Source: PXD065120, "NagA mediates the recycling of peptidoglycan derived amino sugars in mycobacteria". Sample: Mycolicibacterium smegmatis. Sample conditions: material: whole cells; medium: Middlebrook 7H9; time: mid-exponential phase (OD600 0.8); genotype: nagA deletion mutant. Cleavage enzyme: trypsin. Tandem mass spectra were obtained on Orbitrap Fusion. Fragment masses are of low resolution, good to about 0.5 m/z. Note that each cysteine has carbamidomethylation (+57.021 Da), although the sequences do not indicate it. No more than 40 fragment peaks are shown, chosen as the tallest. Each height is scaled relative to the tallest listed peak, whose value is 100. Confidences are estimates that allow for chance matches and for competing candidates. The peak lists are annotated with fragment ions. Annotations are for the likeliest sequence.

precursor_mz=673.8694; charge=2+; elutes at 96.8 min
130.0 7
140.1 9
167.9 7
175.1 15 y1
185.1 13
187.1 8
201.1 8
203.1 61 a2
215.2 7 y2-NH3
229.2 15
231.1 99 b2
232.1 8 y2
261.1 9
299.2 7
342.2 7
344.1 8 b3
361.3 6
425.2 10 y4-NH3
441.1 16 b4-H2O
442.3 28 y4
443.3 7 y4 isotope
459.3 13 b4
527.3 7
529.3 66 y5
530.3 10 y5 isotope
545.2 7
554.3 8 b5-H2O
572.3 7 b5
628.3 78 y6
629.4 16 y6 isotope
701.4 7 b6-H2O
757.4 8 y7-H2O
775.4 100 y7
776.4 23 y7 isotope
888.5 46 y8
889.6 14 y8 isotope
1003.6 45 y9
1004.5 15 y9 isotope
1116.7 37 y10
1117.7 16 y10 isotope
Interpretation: TELDLFVSPLGR
Estimated probability: 99%
Runners-up: none
Modified residues: none
Precursor mass error: +0.1 ppm
Cleavages seen: 9 of 11
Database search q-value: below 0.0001
Organism: Mycolicibacterium smegmatis
Stretches of unproven order: T1-E2, P9-L10